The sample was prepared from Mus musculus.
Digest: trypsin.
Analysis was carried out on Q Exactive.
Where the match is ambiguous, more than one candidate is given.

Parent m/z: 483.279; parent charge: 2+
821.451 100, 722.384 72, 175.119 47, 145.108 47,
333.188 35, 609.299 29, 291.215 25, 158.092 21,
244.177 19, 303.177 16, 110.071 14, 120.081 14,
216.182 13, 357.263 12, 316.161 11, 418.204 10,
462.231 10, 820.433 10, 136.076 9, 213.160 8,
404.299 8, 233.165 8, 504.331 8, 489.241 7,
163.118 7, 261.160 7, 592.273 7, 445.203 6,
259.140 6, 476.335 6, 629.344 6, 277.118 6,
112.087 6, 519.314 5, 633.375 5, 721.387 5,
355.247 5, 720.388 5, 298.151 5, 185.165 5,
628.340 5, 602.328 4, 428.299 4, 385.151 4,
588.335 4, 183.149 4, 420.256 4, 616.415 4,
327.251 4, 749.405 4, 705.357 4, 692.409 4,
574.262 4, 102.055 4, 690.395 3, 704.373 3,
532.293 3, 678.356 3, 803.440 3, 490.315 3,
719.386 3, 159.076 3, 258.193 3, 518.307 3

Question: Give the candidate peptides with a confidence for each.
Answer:
#1 (+144.10)-VLFEGTR (firm, 99%)

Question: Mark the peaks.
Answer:
imm. E	102.06
imm. R-NH3	112.09
imm. F	120.08
whole tag	145.11
y1-NH3	158.09
internal GT	159.08
y1	175.12
a1	216.18
internal LF-CO	233.17
b1	244.18
y2-NH3	259.14
internal LF	261.16
internal FE	277.12
y3-NH3	316.16
y3	333.19
b2	357.26
y4-NH3	445.20
y4	462.23
a3	476.34
b3	504.33
y5-NH3	592.27
y5	609.30
b4	633.38
b5	690.40
y6-H2O	704.37
y6-NH3	705.36
y6	722.38

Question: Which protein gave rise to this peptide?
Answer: Choline dehydrogenase, mitochondrial (Chdh, Q8BJ64), residues 267 to 273.

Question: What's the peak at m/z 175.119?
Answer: That's y1 at m/z 175.119, in other words the last residue (R), charge 1+.